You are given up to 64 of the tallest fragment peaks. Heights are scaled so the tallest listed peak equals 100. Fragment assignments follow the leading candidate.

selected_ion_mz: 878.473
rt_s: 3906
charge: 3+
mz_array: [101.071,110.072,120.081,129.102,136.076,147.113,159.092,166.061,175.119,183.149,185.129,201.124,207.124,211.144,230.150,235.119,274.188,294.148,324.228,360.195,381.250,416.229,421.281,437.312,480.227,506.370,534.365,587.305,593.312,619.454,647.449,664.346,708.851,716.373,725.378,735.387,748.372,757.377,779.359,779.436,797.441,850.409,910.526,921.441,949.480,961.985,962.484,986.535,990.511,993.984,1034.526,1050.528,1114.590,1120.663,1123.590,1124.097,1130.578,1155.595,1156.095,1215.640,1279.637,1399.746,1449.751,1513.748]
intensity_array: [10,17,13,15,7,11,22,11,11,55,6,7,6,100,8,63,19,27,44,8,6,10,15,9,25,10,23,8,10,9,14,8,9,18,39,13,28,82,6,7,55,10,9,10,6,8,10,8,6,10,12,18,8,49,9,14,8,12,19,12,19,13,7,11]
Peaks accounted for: 101.071 is immonium Q, 110.072 is immonium H, 129.102 is y1-H2O, 147.113 is y1, 159.092 is immonium W, 183.149 is a2, 185.129 is internal AL, 201.124 is internal SL, 207.124 is internal PH-CO, 211.144 is b2, 230.150 is y2-CH4SO, 235.119 is internal PH, 294.148 is y2, 324.228 is b3, 381.250 is internal PLLG, 416.229 is y3-CH4SO, 421.281 is b4, 437.312 is internal LPLL, 480.227 is y3, 506.370 is a5, 534.365 is b5, 593.312 is y4, 619.454 is a6, 647.449 is b6, 664.346 is y5, 708.851 is y12²⁺, 725.378 is y13-CH4SO²⁺, 735.387 is y6, 748.372 is y13-H2O²⁺, 757.377 is y13²⁺, 850.409 is y7, 949.480 is y8, 961.985 is y18-CH4SO²⁺, 962.484 is y18-CH4SO²⁺ iso1, 986.535 is y9-CH4SO, 993.984 is y18²⁺, 1050.528 is y9, 1114.590 is y10-CH4SO, 1120.663 is b11, 1123.590 is y21-CH4SO²⁺, 1124.097 is y21-CH4SO²⁺ iso1, 1155.595 is y21²⁺, 1156.095 is y21²⁺ iso1, 1215.640 is y11-CH4SO, 1279.637 is y11, 1449.751 is y13-CH4SO, 1513.748 is y13
Match: LPLPLLGTSLDPHTQTVDAALWM[+15.9949]K
Match confidence: secure
Other contenders: none found
Monoisotopic mass: 2632.3935 Da
Matched intensity: 81%
Bonds covered: 17 of 23
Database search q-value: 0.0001
Precursor neutral mass: 2632.397 Da
Order taken from the database: L1-P2, G7-D11, T14-Q15

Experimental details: Taxon: Mus musculus. Experimental condition: strain: T. gondii ME49 expressing GFP and luciferase; material: bone marrow-derived dendritic cells; treatment: Toxoplasma gondii infection; time: 2 h post-infection. Peptides were produced with trypsin as the protease. These are HCD spectra acquired on Q Exactive HF.